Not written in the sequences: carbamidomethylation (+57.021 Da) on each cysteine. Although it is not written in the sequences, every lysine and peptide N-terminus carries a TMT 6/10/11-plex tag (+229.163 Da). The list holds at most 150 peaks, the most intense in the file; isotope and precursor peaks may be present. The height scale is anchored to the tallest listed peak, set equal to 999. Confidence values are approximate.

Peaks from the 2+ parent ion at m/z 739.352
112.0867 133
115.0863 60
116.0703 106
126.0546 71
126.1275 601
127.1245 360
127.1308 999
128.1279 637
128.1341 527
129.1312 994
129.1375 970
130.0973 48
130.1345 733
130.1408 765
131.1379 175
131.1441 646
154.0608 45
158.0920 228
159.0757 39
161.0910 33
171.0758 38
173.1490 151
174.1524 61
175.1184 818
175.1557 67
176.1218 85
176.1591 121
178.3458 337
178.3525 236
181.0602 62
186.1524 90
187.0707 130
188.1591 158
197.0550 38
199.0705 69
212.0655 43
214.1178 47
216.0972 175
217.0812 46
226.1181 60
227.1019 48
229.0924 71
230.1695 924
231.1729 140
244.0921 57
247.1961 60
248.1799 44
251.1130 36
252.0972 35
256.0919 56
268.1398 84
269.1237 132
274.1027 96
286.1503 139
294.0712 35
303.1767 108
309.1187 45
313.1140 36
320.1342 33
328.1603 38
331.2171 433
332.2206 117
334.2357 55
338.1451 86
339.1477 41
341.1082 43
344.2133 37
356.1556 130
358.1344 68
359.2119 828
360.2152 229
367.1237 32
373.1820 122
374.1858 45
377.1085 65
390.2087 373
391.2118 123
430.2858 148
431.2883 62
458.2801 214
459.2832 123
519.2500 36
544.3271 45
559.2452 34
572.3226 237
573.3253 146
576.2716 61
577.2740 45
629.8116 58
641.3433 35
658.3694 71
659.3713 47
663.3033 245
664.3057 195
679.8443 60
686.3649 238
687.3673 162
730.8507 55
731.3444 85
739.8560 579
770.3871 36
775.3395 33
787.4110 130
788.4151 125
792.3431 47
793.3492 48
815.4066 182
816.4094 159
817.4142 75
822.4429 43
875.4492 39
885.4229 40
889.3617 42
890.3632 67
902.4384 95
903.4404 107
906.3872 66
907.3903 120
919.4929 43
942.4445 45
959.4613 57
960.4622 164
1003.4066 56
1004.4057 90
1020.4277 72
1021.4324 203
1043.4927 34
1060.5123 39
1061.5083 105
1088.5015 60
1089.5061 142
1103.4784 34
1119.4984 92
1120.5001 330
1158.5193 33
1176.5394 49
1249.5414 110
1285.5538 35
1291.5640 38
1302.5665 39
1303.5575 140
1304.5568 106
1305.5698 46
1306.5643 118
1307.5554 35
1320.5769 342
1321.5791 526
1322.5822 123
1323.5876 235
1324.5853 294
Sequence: EVNNESGESQR
Reliability: fairly high, 90%
Competing matches: none found
Modified residues: only the fixed ones
Theoretical neutral mass: 1476.7008 Da
Intensity explained: 66%
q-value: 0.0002
Protein: Cell death regulator Aven (AVEN, Q9NQS1)
Position in protein: 127-137
Organism: Homo sapiens
Neutral mass: 1476.689 Da
Order taken from the database: none
Fragment ions: [(127.1308, "reporter ion"), (129.1312, "reporter ion"), (129.1375, "reporter ion"), (230.1695, "cleaved tag"), (359.2119, "b(1)+"), (175.1184, "y(1)+"), (130.1408, "reporter ion"), (130.1345, "reporter ion"), (131.1441, "reporter ion"), (128.1279, "reporter ion"), (126.1275, "reporter ion"), (128.1341, "reporter ion"), (331.2171, "a(1)+"), (390.2087, "y(3)+"), (127.1245, "reporter ion"), (663.3033, "y(6)+"), (686.3649, "b(4)+"), (572.3226, "b(3)+"), (360.2152, "b(1)+ isotope"), (158.0920, "y(1)-NH3+"), (458.2801, "b(2)+"), (664.3057, "y(6)+ isotope"), (815.4066, "b(5)+"), (131.1379, "reporter ion"), (687.3673, "b(4)+ isotope"), (816.4094, "b(5)+ isotope"), (430.2858, "a(2)+"), (573.3253, "b(3)+ isotope"), (231.1729, "cleaved tag isotope"), (286.1503, "y(2)-NH3+"), (112.0867, "imm. R-NH3"), (787.4110, "a(5)+"), (788.4151, "a(5)+ isotope"), (459.2832, "b(2)+ isotope"), (391.2118, "y(3)+ isotope"), (373.1820, "y(3)-NH3+"), (332.2206, "a(1)+ isotope"), (303.1767, "y(2)+"), (903.4404, "b(6)+ isotope"), (274.1027, "int ESG"), (902.4384, "b(6)+"), (1119.4984, "y(10)+"), (176.1218, "y(1)+ isotope"), (817.4142, "b(5)+ 2nd isotope"), (1020.4277, "y(9)+"), (658.3694, "a(4)+"), (358.1344, "int NNE"), (906.3872, "y(8)+"), (431.2883, "a(2)+ isotope"), (576.2716, "y(5)+"), (1088.5015, "b(8)+"), (959.4613, "b(7)+"), (256.0919, "int ESG-H2O"), (1003.4066, "y(9)-NH3+"), (659.3713, "a(4)+ isotope"), (792.3431, "y(7)+"), (577.2740, "y(5)+ isotope"), (374.1858, "y(3)-NH3+ isotope"), (544.3271, "a(3)+"), (889.3617, "y(8)-NH3+"), (1060.5123, "a(8)+"), (328.1603, "int VNN"), (519.2500, "y(4)+"), (559.2452, "y(5)-NH3+")]

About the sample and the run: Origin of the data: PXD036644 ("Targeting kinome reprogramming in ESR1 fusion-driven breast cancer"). The study's record names Homo sapiens and Mus musculus. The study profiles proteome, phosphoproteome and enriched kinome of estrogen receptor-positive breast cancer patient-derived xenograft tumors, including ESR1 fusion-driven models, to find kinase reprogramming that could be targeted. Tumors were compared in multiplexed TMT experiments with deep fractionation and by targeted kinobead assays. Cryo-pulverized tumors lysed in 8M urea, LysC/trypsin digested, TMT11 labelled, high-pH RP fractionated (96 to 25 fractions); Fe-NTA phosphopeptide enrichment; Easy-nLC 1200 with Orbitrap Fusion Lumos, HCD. Digested with trypsin. Note that fragmentation was by HCD.